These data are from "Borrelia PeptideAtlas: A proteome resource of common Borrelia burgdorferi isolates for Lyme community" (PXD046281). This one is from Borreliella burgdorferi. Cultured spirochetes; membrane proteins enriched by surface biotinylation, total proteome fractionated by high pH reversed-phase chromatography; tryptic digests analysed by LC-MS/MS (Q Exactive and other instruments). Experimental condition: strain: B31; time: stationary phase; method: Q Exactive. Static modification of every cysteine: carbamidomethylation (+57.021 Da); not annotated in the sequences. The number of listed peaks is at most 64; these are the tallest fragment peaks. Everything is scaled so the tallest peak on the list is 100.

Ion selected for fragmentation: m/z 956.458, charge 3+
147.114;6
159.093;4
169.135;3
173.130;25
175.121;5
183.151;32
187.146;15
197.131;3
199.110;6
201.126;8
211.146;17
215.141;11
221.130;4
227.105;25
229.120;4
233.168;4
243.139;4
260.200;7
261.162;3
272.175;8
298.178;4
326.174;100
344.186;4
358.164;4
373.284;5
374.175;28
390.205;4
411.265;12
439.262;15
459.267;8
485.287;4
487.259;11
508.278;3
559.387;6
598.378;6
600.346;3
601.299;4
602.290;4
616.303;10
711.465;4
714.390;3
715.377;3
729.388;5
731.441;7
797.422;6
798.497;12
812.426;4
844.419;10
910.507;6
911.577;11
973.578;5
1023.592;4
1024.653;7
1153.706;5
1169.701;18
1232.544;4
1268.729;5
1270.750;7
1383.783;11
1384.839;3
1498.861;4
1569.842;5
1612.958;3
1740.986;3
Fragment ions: no ion series assigned
Peptide call: no peptide assigned
Measured neutral mass: 2866.352 Da